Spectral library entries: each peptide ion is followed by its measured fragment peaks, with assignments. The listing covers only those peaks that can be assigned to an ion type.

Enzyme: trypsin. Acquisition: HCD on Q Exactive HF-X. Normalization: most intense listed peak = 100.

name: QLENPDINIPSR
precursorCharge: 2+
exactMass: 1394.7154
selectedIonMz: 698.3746
msms:
- [101.072, 12, "a1"]
- [102.057, 18, "imm E"]
- [158.095, 7, "y1-NH3"]
- [175.121, 14, "y1"]
- [214.158, 42, "a2"]
- [224.143, 18, "b2-H2O"]
- [225.126, 22, "b2-NH3"]
- [242.153, 30, "b2"]
- [326.176, 9, "internal PDI"]
- [342.181, 6, "y3-NH3"]
- [353.188, 12, "b3-H2O"]
- [354.174, 11, "b3-NH3"]
- [359.208, 69, "y3"]
- [371.199, 17, "b3"]
- [440.218, 10, "internal NPDI"]
- [456.258, 24, "y8++"]
- [467.233, 13, "b4-H2O"]
- [468.220, 9, "b4-NH3"]
- [472.292, 9, "y4"]
- [485.238, 9, "b4"]
- [553.304, 6, "internal PDINI"]
- [586.338, 27, "y5"]
- [689.370, 67, "prec-H2O++"]
- [814.461, 9, "y7"]
- [911.506, 100, "y8"]
- [1020.512, 7, "b9-NH3"]
- [1025.546, 34, "y9"]
- [1154.595, 40, "y10"]
Assignment confidence: 99%

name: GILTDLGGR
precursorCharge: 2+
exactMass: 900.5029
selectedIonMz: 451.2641
msms:
- [143.120, 100, "a2"]
- [158.095, 2, "y1-NH3"]
- [171.115, 43, "b2"]
- [175.121, 11, "y1"]
- [187.147, 12, "internal LT-CO"]
- [197.131, 5, "internal LT-H2O"]
- [199.183, 4, "internal IL-CO"]
- [215.142, 12, "internal LT"]
- [217.084, 2, "internal TD"]
- [227.180, 2, "internal IL"]
- [232.143, 2, "y2"]
- [272.137, 3, "y3-NH3"]
- [284.201, 9, "b3"]
- [289.166, 14, "y3"]
- [312.160, 3, "internal LTD-H2O"]
- [330.170, 5, "internal LTD"]
- [357.205, 9, "y7-H2O++"]
- [367.239, 1, "b4-H2O"]
- [402.251, 43, "y4"]
- [442.261, 6, "prec-H2O++"]
- [517.280, 44, "y5"]
- [600.312, 2, "y6-H2O"]
- [601.307, 2, "y6-NH3"]
- [613.364, 2, "b6"]
- [618.329, 75, "y6"]
- [713.403, 9, "y7-H2O"]
- [731.414, 60, "y7"]
Assignment confidence: 99%

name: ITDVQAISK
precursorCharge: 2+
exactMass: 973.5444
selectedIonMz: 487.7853
msms:
- [101.073, 10, "imm Q"]
- [129.104, 99, "y1-H2O"]
- [130.088, 21, "y1-NH3"]
- [147.115, 32, "y1"]
- [187.147, 87, "a2"]
- [197.130, 7, "b2-H2O"]
- [201.126, 20, "y4-NH3++"]
- [215.142, 44, "b2"]
- [234.148, 22, "y2"]
- [299.176, 5, "internal VQA"]
- [312.160, 10, "b3-H2O"]
- [330.168, 13, "b3"]
- [343.166, 18, "internal DVQ"]
- [347.232, 18, "y3"]
- [414.203, 43, "internal DVQA"]
- [418.272, 22, "y4"]
- [529.308, 10, "y5-NH3"]
- [546.331, 24, "y5"]
- [600.343, 8, "a6"]
- [628.334, 8, "b6"]
- [645.400, 33, "y6"]
- [760.430, 95, "y7"]
- [843.473, 6, "y8-H2O"]
- [861.478, 100, "y8"]
Assignment confidence: 99%

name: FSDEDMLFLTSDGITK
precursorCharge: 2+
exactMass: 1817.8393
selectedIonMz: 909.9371
msms:
- [120.082, 67, "imm F"]
- [129.104, 13, "y1-H2O"]
- [147.115, 18, "y1"]
- [207.115, 21, "a2"]
- [235.110, 20, "b2"]
- [248.163, 24, "y2"]
- [332.129, 15, "b3-H2O"]
- [350.140, 17, "b3"]
- [360.108, 20, "internal DED"]
- [418.271, 37, "y4"]
- [447.142, 16, "internal SDED"]
- [479.181, 10, "b4"]
- [533.302, 12, "y5"]
- [594.207, 19, "b5"]
- [620.330, 31, "y6"]
- [721.382, 55, "y7"]
- [725.253, 10, "b6"]
- [834.466, 58, "y8"]
- [838.337, 9, "b7"]
- [963.527, 7, "y9-H2O"]
- [981.537, 100, "y9"]
- [1094.620, 48, "y10"]
- [1225.661, 22, "y11"]
- [1340.697, 18, "y12"]
- [1584.759, 8, "y14"]
Assignment confidence: 99%